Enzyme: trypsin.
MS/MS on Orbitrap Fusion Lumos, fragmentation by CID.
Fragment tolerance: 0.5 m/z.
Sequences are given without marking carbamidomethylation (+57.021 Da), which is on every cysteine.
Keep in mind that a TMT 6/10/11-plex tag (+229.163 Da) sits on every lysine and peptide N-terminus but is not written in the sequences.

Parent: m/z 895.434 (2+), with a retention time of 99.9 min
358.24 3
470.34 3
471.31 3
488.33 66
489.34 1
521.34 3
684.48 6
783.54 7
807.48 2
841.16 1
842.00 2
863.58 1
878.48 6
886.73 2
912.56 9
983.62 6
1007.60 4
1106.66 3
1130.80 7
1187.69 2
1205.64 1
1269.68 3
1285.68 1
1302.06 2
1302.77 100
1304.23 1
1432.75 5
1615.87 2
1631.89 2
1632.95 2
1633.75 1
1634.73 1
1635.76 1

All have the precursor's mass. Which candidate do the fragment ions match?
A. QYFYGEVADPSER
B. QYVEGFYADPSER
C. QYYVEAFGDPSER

Chosen: C (QYYVEAFGDPSER).

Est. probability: 99%
Labelled peaks: [(488.33, "y4"), (807.48, "y7"), (878.48, "y8"), (1007.60, "y9"), (1106.66, "y10"), (1269.68, "y11"), (1432.75, "y12"), (358.24, "b1"), (521.34, "b2"), (684.48, "b3"), (783.54, "b4"), (912.56, "b5"), (983.62, "b6"), (1130.80, "b7"), (1187.69, "b8"), (1302.77, "b9"), (1615.87, "b12"), (470.34, "y4-H2O"), (1285.68, "b9-NH3"), (886.73, "precursor-H2O++"), (489.34, "y4 M+1")]